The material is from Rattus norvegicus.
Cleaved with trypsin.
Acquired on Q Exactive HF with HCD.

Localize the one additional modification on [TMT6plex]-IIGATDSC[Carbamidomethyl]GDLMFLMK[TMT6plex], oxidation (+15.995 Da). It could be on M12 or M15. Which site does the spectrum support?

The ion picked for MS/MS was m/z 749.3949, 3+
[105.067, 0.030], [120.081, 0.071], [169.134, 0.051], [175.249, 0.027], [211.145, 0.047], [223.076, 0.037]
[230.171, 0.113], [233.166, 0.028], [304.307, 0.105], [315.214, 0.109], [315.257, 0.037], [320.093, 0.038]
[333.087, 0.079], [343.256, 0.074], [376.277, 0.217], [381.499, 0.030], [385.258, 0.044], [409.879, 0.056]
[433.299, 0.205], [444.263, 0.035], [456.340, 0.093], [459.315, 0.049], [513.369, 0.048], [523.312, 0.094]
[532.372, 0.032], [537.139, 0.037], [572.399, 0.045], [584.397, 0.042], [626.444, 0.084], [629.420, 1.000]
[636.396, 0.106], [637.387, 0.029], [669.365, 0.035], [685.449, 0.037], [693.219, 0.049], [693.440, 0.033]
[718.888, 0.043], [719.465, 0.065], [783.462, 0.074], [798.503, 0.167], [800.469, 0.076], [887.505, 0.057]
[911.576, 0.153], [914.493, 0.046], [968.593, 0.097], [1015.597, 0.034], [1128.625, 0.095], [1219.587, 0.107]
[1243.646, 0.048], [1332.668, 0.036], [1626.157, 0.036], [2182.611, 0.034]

The site is M15, that is, [TMT6plex]-IIGATDSC[Carbamidomethyl]GDLMFLM[Oxidation]K[TMT6plex]. When tested against y2 at 523.312, y3 at 636.396 and y4 at 783.462, the placement at M15 holds and the placement at M12 does not.

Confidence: near certain
Matched peaks: 376.28 y1 | 523.31 y2 | 636.40 y3 | 783.46 y4 | 343.26 b1 | 456.34 b2 | 584.40 b4 | 685.45 b5 | 800.47 b6 | 887.51 b7 | 1219.59 b10 | 1332.67 b11 | 459.32 y2-64 | 572.40 y3-64 | 719.47 y4-64 | 315.26 a1 | 333.09 int. C[Carbamidomethyl]GD | 120.08 imm(F) | 230.17 tag ion